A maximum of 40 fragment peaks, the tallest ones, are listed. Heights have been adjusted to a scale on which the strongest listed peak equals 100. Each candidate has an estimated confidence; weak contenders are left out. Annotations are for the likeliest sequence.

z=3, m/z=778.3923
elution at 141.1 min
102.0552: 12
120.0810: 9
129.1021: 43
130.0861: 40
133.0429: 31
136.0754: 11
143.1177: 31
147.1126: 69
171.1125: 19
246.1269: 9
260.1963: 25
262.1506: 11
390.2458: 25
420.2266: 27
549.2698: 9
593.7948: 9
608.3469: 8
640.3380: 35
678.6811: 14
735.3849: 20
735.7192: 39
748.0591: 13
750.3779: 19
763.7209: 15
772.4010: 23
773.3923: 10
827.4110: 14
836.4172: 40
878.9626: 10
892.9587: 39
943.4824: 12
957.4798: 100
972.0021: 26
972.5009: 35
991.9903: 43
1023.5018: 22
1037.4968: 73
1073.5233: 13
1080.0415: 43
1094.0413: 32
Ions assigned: y1 +K 147.1126 | y2 +I 260.1963 | y3 +C(cam) 420.2266 | y4 +E 549.2698 | y18(3+) 678.6811 | b2 +AV 171.1125 | b11(2+) 593.7948 | b14(2+) +ALE 750.3779 | b16(2+) +AT 836.4172 | b17(2+) +I 892.9587 | b18(2+) +E 957.4798 | b19(2+) +C(cam) 1037.4968 | b20(2+) +I 1094.0413 | y1-H2O 129.1021 | y1-NH3 130.0861 | y19-NH3(2+) 1073.5233 | b16-H2O(2+) 827.4110 | a2 143.1177 | immonium E 102.0552 | immonium C(cam) 133.0429
Top candidate: AVEDEATRGTRALEATIEC(cam)IK (0.90)
Calculated mass: 2332.1693 Da
Precursor mass error: -6.1 ppm
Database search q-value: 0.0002
From protein: Talin-2 (TLN2, Q9Y4G6)
Residues: 2135-2155
Organism: Homo sapiens
Measured neutral mass: 2332.155 Da
Order taken from the database: A1-V2, D4-R11, A12-E14, A15-T16

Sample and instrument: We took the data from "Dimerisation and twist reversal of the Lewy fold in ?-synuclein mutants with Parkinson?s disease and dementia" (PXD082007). The biological material was derived from Homo sapiens. Sample details: material: brain; extract: sarkosyl-insoluble fraction; method: label-free LC-MS/MS, Q Exactive Plus. Digestion enzyme: trypsin. For these spectra the fragmentation method was HCD.